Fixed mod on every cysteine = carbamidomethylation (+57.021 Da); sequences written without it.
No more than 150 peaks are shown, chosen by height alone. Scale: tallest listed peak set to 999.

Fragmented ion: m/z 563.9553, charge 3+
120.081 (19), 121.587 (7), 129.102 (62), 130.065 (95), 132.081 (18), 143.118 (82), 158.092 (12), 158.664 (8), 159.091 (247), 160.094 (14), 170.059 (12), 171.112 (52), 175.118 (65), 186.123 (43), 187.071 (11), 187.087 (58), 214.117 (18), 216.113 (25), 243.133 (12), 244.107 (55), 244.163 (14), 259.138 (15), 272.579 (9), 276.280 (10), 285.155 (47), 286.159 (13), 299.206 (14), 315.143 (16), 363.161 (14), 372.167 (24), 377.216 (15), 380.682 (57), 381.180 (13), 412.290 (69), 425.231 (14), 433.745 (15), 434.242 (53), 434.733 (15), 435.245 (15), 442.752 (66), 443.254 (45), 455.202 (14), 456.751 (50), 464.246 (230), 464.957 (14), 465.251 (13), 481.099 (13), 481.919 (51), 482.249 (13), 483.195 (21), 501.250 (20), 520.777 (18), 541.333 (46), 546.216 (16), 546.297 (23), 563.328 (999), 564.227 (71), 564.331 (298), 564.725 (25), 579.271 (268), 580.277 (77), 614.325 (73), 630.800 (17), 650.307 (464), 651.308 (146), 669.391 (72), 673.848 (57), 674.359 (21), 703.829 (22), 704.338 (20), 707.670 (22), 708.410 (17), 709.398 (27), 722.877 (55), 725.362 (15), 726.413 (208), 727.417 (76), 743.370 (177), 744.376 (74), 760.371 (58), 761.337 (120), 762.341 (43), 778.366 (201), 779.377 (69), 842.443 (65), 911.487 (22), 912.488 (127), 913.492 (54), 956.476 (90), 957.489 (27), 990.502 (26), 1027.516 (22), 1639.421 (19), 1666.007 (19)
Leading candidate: KGILEQGWQADSTTR [firm, 99%]
Modified residues: none
Matched intensity: 49%
Bond coverage: 12 of 14
From protein: COP9 signalosome complex subunit 8 (COPS8, Q99627)
Position in protein: 146-160
Organism: Homo sapiens
Observed mass: 1688.844 Da
Residues the ladder does not order: K1-G2
Matched peaks: 175.118 is y1; 377.216 is y3; 464.246 is y4; 579.271 is y5; 650.307 is y6; 778.366 is y7; 186.123 is b2; 299.206 is b3; 412.290 is b4; 541.333 is b5; 669.391 is b6; 726.413 is b7; 912.488 is b8; 456.751 is b8²⁺; 520.777 is b9²⁺; 158.092 is y1-NH3; 259.138 is y2-NH3; 761.337 is y7-NH3; 380.682 is y7-H2O²⁺; 143.118 is internal GI-CO; 171.112 is internal GI; 187.071 is internal AD; 216.113 is internal GW-CO; 243.133 is internal LE; 244.107 is internal GW; 315.143 is internal WQ; 372.167 is internal QGW; 159.091 is imm. W; 160.094 is imm. W iso1; 381.180 is y7-H2O²⁺ iso1; 465.251 is y4 iso1; 580.277 is y5 iso1; 651.308 is y6 iso1; 727.417 is b7 iso1; 762.341 is y7-NH3 iso1; 913.492 is b8 iso1

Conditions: Organism(s): Homo sapiens. Fragmented using HCD.